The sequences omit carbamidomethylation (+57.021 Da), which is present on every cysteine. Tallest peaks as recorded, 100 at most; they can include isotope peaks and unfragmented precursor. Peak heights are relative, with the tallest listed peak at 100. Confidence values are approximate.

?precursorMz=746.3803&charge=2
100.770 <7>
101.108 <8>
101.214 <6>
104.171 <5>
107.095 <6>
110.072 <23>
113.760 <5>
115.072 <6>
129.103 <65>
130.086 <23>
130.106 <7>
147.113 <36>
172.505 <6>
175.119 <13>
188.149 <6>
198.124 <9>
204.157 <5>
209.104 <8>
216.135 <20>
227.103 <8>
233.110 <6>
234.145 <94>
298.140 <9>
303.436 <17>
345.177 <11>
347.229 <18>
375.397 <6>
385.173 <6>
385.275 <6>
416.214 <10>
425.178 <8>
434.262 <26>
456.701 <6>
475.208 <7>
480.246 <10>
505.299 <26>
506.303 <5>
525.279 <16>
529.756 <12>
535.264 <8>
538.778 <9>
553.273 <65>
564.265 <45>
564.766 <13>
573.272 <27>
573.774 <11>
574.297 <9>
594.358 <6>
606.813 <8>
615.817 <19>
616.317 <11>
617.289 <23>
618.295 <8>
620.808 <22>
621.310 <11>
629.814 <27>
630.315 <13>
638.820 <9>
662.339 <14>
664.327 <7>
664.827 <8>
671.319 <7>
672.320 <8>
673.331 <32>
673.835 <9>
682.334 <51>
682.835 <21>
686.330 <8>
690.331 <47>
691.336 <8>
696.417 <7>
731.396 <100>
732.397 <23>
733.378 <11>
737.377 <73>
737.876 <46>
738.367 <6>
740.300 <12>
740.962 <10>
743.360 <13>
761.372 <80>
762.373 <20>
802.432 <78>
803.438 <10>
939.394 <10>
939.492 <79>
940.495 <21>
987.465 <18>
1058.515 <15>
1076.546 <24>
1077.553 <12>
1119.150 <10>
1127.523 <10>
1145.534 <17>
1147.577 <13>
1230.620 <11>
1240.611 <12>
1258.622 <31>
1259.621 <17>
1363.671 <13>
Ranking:
  KSEAHHAPEASLSK [99%]
Modified residues: none | Backbone bonds with an ion: 12 of 13 | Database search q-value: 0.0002 | Order taken from the database: P8-E9
Identified fragments: 147.113 -> y1, 234.145 -> y2, 347.229 -> y3, 434.262 -> y4, 505.299 -> y5, 731.396 -> y7, 802.432 -> y8, 939.492 -> y9, 1076.546 -> y10, 538.778 -> y10^2, 1147.577 -> y11, 574.297 -> y11^2, 638.820 -> y12^2, 1363.671 -> y13, 682.334 -> y13^2, 216.135 -> b2, 345.177 -> b3, 416.214 -> b4, 553.273 -> b5, 690.331 -> b6, 761.372 -> b7, 987.465 -> b9, 529.756 -> b10^2, 1145.534 -> b11, 573.272 -> b11^2, 1258.622 -> b12, 629.814 -> b12^2, 673.331 -> b13^2, 129.103 -> y1-H2O, 130.086 -> y1-NH3, 198.124 -> b2-H2O, 535.264 -> b5-H2O, 672.320 -> b6-H2O, 743.360 -> b7-H2O, 1127.523 -> b11-H2O, 564.265 -> b11-H2O^2, 1240.611 -> b12-H2O, 620.808 -> b12-H2O^2, 664.327 -> b13-H2O^2, 101.108 -> a1, 525.279 -> a5, 662.339 -> a6, 733.378 -> a7, 1230.620 -> a12, 737.377 -> precursor-H2O^2, 209.104 -> int AH, 227.103 -> int PE, 298.140 -> int APE, 385.173 -> int PEAS, 425.178 -> int SEAH, 475.208 -> int EAHH, 110.072 -> immonium H, 130.106 -> y1-H2O isotope, 506.303 -> y5 isotope, 564.766 -> b11-H2O^2 isotope, 573.774 -> b11^2 isotope, 621.310 -> b12-H2O^2 isotope, 630.315 -> b12^2 isotope, 664.827 -> b13-H2O^2 isotope, 673.835 -> b13^2 isotope, 682.835 -> y13^2 isotope, 691.336 -> b6 isotope, 732.397 -> y7 isotope, 737.876 -> precursor-H2O^2 isotope, 762.373 -> b7 isotope, 803.438 -> y8 isotope, 940.495 -> y9 isotope, 1077.553 -> y10 isotope, 1259.621 -> b12 isotope

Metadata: Proteins were cut into peptides with trypsin. What were the spectra measured on? Q Exactive HF-X.